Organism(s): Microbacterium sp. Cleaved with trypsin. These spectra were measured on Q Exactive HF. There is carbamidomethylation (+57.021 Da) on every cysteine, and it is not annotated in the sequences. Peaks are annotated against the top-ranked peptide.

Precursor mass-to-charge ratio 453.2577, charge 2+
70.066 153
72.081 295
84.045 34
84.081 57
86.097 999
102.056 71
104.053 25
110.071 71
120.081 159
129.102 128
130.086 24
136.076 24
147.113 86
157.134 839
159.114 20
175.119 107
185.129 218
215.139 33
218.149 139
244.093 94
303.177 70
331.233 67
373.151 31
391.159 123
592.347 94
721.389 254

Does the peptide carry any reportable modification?
No, none to report.

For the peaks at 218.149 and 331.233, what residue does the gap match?
The residue mass of leucine or isoleucine (L/I) is 113.084, which matches the gap of 113.084.

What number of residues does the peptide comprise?
Peptide length = 8 residues.

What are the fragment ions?
147.113 -> y1 +K, 218.149 -> y2 +A, 331.233 -> y3 +L, 592.347 -> y5 +NF, 721.389 -> y6 +E, 185.129 -> b2 +AL, 129.102 -> y1-H2O, 130.086 -> y1-NH3, 157.134 -> a2, 244.093 -> int(EN), 373.151 -> int(ENF-H2O), 391.159 -> int(ENF), 84.045 -> E-H2O immonium, 84.081 -> K-NH3 immonium, 86.097 -> L/I immonium, 102.056 -> E immonium, 120.081 -> F immonium

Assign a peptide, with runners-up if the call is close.
ALENFLAK
P(correct): 0.99

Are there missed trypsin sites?
There are none.